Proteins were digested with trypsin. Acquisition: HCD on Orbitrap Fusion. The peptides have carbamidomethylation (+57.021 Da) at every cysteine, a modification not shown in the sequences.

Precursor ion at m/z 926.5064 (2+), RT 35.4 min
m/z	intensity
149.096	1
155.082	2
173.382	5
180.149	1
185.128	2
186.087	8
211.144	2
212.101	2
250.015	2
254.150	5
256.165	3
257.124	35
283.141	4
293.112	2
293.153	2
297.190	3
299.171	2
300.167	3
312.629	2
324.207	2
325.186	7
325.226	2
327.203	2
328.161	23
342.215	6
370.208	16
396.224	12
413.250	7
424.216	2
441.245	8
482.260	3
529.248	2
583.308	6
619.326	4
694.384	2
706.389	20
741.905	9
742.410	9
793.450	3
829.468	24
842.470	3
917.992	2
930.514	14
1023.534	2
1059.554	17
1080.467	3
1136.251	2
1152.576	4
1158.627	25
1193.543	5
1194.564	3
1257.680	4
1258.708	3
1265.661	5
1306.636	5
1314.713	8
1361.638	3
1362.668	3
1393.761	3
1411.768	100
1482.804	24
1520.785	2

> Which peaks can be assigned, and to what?
y5	619.33
y7 +PL	829.47
y8 +T	930.51
y9 +E	1059.55
y10 +V	1158.63
y11 +V	1257.68
y12 +G	1314.71
y13 +P	1411.77
y13++	706.39
y14 +A	1482.80
y14++	741.91
b2 +AN	186.09
b3 +A	257.12
b4 +I	370.21
b5 +A	441.25
b8 +PGV	694.38
b9 +V	793.45
y13-H2O	1393.76
b5-NH3	424.22
a4	342.22
a5	413.25
precursor-NH3++	917.99
internal-PG	155.08
internal-AI	185.13
internal-PL	211.14
internal-PGV	254.15
internal-AIA	256.17
internal-NAI	299.17
internal-APGV	325.19
internal-PGVVE	482.26
internal-PGVVET	583.31
y14++ isotope	742.41

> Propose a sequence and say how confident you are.
ANAIAPGVVETPLTEQ[+0.9840]IK
Estimated probability: 90%

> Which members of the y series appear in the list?
y5, y7, y8, y9, y10, y11, y12, y13 and y14.